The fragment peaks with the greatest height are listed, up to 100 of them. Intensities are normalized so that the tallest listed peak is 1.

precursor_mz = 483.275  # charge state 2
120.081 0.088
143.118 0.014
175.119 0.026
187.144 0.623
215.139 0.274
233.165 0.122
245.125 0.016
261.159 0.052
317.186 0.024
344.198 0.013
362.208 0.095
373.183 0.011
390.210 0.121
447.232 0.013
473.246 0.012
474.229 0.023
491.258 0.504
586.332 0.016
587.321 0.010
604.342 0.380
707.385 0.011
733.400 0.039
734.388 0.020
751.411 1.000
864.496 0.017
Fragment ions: 120.081: F immonium; 175.119: y1; 187.144: a2; 215.139: b2; 233.165: int. LF-CO; 245.125: y2-NH3; 261.159: int. LF; 344.198: b3-H2O; 362.208: b3; 373.183: y4-NH3; 390.210: y4; 473.246: y5-H2O; 474.229: y5-NH3; 491.258: y5; 586.332: y6-H2O; 587.321: y6-NH3; 604.342: y6; 733.400: y7-H2O; 734.388: y7-NH3; 751.411: y7; 864.496: y8
First choice: TLFITGASR (prob. 99%)
Modified residues: none; Elemental formula: C43H72N12O13; Bond coverage: 6 of 8; Precursor neutral mass: 964.535 Da; Order not shown by the fragments: G6-S8

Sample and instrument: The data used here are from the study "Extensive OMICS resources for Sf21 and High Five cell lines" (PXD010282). Species listed for the study: Spodoptera frugiperda and Trichoplusia ni. Digestion enzyme: trypsin. The software merged each recognised isotope cluster into one peak at charge 1.